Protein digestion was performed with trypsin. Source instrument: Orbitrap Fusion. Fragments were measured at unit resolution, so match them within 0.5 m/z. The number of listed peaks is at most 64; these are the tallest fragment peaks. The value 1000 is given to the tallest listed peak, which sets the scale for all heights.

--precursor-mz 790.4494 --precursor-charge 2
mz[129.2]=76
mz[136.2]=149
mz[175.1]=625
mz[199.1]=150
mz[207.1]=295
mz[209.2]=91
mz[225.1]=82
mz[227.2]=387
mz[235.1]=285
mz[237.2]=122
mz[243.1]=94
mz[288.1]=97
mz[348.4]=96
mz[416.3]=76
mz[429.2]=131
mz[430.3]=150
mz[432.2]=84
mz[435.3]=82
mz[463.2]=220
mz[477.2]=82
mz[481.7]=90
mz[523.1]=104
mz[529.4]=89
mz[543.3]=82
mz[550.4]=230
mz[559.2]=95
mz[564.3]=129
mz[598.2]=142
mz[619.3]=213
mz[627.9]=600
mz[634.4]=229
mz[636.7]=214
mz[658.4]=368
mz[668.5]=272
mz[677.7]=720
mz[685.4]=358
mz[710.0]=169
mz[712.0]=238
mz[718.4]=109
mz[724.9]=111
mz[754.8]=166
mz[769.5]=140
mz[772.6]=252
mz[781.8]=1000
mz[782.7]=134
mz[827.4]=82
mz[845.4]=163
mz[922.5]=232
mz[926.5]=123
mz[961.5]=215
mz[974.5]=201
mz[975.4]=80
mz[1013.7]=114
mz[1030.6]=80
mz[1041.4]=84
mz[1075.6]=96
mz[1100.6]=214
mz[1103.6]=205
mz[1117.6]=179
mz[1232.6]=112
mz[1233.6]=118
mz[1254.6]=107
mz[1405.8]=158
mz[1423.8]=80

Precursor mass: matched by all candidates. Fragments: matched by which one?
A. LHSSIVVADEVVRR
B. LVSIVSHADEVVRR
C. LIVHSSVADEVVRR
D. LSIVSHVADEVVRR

Candidate C: LIVHSSVADEVVRR. Compare the matched b and y ions: 6 for A, 6 for B, 15 for C and 6 for D.

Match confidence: high
Fragment annotation:
y1 175.1
a2 199.1
b2-H2O 209.2
b2 227.2
y3 430.3
a4 435.3
b4 463.2
y4 529.4
b5 550.4
y10++ 559.2
y11++ 627.9
y5 658.4
y12++ 677.7
b7-H2O 718.4
parent-H2O++ 781.8
y7-NH3 827.4
b9 922.5
y8-NH3 926.5
y9 1030.6
y10-NH3 1100.6
y10 1117.6
y11 1254.6
b13 1405.8